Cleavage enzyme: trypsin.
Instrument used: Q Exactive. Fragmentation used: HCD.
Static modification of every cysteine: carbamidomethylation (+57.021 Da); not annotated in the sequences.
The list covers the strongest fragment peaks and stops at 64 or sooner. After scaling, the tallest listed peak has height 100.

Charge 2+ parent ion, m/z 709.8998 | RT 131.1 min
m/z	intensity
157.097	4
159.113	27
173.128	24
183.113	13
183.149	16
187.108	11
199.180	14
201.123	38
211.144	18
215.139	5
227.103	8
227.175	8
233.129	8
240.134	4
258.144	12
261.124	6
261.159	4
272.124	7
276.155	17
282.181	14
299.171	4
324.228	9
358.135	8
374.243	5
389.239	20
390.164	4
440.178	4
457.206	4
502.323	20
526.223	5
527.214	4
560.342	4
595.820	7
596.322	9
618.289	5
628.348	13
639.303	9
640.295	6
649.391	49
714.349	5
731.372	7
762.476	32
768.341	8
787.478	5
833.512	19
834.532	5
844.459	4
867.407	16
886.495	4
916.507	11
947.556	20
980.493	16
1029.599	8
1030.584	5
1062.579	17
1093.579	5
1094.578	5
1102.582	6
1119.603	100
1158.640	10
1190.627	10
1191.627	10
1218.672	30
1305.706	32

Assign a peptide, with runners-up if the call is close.
ISVGDNAIFLLEK (confident)

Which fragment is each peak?
- internal VG, 157.097
- internal SV-CO, 159.113
- a2, 173.128
- b2-H2O, 183.113
- internal SV, 187.108
- internal LL-CO, 199.180
- b2, 201.123
- internal LL, 227.175
- y2-H2O, 258.144
- internal IF, 261.159
- internal VGD, 272.124
- y2, 276.155
- b3-H2O, 282.181
- internal NAI, 299.171
- internal GDNA, 358.135
- internal IFL, 374.243
- y3, 389.239
- y4, 502.323
- b7-H2O, 639.303
- b7-NH3, 640.295
- y5, 649.391
- y6, 762.476
- y7, 833.512
- y8, 947.556
- y9, 1062.579
- y10-NH3, 1102.582
- y10, 1119.603
- y11, 1218.672
- y12, 1305.706